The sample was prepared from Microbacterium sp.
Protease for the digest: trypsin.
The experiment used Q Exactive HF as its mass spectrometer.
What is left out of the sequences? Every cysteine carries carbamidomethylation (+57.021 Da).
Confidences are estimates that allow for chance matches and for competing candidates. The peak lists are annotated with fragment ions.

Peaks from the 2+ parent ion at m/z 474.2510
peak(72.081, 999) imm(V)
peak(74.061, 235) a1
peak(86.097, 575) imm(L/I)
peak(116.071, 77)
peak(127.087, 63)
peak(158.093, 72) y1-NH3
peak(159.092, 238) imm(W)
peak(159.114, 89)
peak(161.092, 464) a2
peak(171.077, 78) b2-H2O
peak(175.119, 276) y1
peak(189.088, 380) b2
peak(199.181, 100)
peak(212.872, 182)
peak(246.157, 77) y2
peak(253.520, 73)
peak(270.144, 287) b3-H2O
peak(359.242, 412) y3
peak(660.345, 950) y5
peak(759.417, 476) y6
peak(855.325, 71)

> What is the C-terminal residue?
Arginine (R)

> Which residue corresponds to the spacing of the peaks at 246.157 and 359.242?
Gap: 113.085 | Match: leucine or isoleucine (L/I) | Residue mass: 113.084

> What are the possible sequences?
TSVWDLAR
Match confidence: very strong, 99%

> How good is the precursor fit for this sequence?
The computed m/z is 474.2509; the error is therefore +0.2 ppm.

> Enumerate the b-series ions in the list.
b2.